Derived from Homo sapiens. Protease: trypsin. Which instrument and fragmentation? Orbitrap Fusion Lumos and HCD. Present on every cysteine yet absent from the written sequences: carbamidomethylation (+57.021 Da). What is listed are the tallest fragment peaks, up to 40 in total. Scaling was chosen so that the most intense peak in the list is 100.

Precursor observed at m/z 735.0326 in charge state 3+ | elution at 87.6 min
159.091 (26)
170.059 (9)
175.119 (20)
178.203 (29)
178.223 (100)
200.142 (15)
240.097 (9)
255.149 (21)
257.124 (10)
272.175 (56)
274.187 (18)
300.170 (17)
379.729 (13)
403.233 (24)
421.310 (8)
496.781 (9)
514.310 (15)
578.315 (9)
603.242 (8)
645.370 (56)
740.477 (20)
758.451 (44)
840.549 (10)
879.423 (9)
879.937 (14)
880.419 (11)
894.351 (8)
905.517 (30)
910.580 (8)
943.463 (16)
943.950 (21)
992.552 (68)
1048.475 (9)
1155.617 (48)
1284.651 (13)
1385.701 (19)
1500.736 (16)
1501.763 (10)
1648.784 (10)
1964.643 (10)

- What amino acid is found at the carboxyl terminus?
  Arginine, symbol R.

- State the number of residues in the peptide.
  Peptide length = 16 residues.

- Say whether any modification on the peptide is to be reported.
  Yes, record a diglycine remnant of ubiquitin on K13.

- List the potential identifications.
  - WLQQFDTEYSFLK[GG]EVR (confidence 0.99)

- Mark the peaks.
  y7	992.552
a2	272.175
y4	645.370
y8	1155.617
y5	758.451
y6	905.517
immonium W	159.091
y3	403.233
y14-NH3++	943.950
y1	175.119
y10	1385.701
y2	274.187
b2	300.170
y11	1500.736
y14-H2O++	943.463
y9	1284.651
y5++	379.729
internal-QQ	257.124
y8++	578.315
b8	1048.475
y7++	496.781
y13-H2O++	879.423

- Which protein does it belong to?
  E3 ubiquitin-protein ligase RNF213 (RNF213, Q63HN8), residues 3348 to 3363.

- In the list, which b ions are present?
  b2 and b8.

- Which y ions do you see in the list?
  y1, y2, y3, y4, y5, y6, y7, y8, y9, y10 and y11.

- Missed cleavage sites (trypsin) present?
  None were missed.